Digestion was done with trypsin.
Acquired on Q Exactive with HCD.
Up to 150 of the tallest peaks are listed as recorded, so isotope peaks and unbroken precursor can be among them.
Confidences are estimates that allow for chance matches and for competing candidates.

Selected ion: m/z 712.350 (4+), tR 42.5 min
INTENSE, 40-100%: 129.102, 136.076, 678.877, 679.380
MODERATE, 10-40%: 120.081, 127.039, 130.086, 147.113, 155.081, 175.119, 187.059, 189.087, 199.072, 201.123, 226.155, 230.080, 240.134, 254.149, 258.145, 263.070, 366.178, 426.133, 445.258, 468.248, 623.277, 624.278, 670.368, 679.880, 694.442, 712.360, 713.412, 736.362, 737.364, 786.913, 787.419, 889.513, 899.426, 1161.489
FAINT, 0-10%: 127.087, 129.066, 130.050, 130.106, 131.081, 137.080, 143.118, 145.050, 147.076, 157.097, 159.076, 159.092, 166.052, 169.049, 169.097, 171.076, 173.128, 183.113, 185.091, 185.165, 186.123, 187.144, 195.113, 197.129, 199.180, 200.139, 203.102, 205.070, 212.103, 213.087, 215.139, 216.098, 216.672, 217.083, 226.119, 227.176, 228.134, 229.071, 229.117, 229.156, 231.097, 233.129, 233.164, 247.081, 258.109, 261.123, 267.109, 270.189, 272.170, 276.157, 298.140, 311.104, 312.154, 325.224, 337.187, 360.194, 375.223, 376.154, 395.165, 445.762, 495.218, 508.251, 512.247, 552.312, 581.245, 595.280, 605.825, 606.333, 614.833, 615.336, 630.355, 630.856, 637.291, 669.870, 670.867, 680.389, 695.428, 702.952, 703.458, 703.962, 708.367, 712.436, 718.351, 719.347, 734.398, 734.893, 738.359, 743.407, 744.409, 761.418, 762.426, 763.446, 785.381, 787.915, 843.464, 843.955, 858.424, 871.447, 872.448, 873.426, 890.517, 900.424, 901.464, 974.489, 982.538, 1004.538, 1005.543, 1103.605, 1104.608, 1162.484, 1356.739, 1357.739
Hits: {"VEHEQIYM(ox)DLSEPGVVDTRKEVEK": "99%"}
Formula: C122H196N32O44S
Theoretical neutral mass: 2845.3804 Da
Intensity explained: 63%
Order not shown by the fragments: V1-E2, M8-D9, G14-V15, T18-E21
Fragment matches: 147.113 (y1), 276.157 (y2), 375.223 (y3), 889.513 (y7), 445.258 (y7^2), 1004.538 (y8), 1103.605 (y9), 552.312 (y9^2), 630.355 (y11^2), 1356.739 (y12), 678.877 (y12^2), 743.407 (y13^2), 786.913 (y14^2), 843.464 (y15^2), 974.489 (y17^2), 873.426 (y22^3), 229.117 (b2), 366.178 (b3), 495.218 (b4), 623.277 (b5), 736.362 (b6), 899.426 (b7), 1161.489 (b9), 581.245 (b9^2), 129.102 (y1-H2O), 130.086 (y1-NH3), 258.145 (y2-H2O), 669.870 (y12-H2O^2), 670.368 (y12-NH3^2), 734.398 (y13-H2O^2), 718.351 (b6-H2O), 719.347 (b6-NH3), 201.123 (a2), 595.280 (a5), 708.367 (a6), 127.087 (internal PG-CO), 155.081 (internal PG), 157.097 (internal GV), 189.087 (internal SE-CO), 199.072 (internal SE-H2O), 217.083 (internal SE), 254.149 (internal PGV), 258.109 (internal EQ), 263.070 (internal M(ox)D), 267.109 (internal EH), 311.104 (internal YM(ox)), 376.154 (internal M(ox)DL), 395.165 (internal HEQ), 426.133 (internal YM(ox)D), 468.248 (internal PGVVD), 508.251 (internal HEQI), 136.076 (Y immonium), 130.106 (y1-H2O 13C), 137.080 (Y immonium 13C), 445.762 (y7^2 13C), 624.278 (b5 13C), 630.856 (y11^2 13C), 670.867 (y12-NH3^2 13C), 679.380 (y12^2 13C), 679.880 (y12^2 13C2), 737.364 (b6 13C), 787.419 (y14^2 13C), 787.915 (y14^2 13C2), 890.517 (y7 13C), 900.424 (b7 13C), 1005.543 (y8 13C), 1104.608 (y9 13C), 1162.484 (b9 13C), 1357.739 (y12 13C)